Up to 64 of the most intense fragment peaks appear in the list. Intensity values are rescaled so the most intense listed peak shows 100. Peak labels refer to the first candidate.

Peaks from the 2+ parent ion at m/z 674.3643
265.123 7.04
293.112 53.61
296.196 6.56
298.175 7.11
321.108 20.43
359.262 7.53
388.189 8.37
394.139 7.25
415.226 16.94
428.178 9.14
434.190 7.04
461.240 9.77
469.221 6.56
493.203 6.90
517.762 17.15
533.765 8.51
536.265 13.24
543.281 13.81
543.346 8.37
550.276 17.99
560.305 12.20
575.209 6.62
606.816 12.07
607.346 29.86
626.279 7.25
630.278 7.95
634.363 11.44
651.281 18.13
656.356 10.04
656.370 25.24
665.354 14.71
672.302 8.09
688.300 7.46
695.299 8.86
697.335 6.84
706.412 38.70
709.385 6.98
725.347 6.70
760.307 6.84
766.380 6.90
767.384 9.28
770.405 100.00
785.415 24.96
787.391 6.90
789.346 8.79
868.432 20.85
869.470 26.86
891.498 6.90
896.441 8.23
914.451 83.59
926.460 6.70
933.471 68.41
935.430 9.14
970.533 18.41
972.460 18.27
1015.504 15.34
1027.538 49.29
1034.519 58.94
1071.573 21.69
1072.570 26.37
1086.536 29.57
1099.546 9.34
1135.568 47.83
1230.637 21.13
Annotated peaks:
359.262  y3+ +LVK
607.346  y5+ +TM(+15.99)
770.405  y6+ +Y
933.471  y7+ +Y
1034.519  y8+ +T
517.762  y8++
1135.568  y9+ +T
543.346  y5-CH4SO+
706.412  y6-CH4SO+
869.470  y7-CH4SO+
1071.573  y9-CH4SO+
1230.637  y10-H2O+
296.196  b3-H2O+
560.305  b5-H2O+
665.354  precursor-H2O++
428.178  TYY internal
461.240  TM(+15.99)LV internal
1072.570  y9-CH4SO+ isotope
Sequence: VLTTYYTM(+15.99)LVK - 99%
Modified residues: oxidation on M8
Calculated mass: 1346.7156 Da
Intensity explained: 44%
Bonds covered: 6 of 10
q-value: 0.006
Source protein: Complement C3 (LOC106569365, A0A1S3LZ12)
Residues: 1331-1341
Observed mass: 1346.714 Da
Order taken from the database: V1-L2, T7-M8, L9-K11

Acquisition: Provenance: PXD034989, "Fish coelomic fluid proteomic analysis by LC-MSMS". Digested with trypsin. Instrument: timsTOF Pro.